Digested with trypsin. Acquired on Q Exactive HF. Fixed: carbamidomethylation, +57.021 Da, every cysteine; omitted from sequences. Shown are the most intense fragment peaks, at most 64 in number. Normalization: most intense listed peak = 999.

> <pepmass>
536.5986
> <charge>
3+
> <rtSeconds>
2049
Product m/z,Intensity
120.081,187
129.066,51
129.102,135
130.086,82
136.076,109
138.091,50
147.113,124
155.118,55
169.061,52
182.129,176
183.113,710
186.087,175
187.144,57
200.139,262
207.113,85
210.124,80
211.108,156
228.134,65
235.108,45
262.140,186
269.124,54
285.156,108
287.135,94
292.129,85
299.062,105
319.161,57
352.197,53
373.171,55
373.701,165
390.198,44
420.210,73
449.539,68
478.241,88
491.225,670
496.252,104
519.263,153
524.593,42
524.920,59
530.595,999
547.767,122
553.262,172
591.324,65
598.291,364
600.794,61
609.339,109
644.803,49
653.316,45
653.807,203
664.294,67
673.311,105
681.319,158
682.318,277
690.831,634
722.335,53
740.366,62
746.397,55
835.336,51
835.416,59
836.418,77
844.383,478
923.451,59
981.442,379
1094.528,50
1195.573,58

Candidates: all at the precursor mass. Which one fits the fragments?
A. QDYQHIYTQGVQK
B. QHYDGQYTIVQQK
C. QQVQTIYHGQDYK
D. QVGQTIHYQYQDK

D - QVGQTIHYQYQDK. The b and y ions that match come to 3 for A, 3 for B, 3 for C and 16 for D.

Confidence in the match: confident, 99%
Annotation: 530.595 (prec-H2O+++); 491.225 (y7++); 690.831 (y11++); 844.383 (y6+); 981.442 (y7+); 598.291 (y9++); 682.318 (y11-NH3++); 200.139 (a2+); 653.807 (y10-NH3++); 262.140 (y2+); 186.087 (internal-GQ); 553.262 (y4+); 373.701 (b7-H2O++); 681.319 (y5+); 211.108 (b2-NH3+); 519.263 (b9-H2O++); 129.102 (y1-H2O+); 147.113 (y1+); 547.767 (y8++); 136.076 (imm(Y)); 609.339 (b6-H2O+); 285.156 (b3+); 496.252 (b5-H2O+); 287.135 (internal-GQT); 292.129 (internal-YQ); 130.086 (y1-NH3+); 210.124 (b2-H2O+); 664.294 (y5-NH3+); 228.134 (b2+); 740.366 (y12++); 600.794 (b10-H2O++); 1195.573 (y9+); 373.171 (y3-NH3+); 746.397 (b7-H2O+); 269.124 (internal-GQT-H2O); 722.335 (b12-H2O++); 352.197 (internal-TIH); 1094.528 (y8+); 653.316 (y10-H2O++); 390.198 (y3+)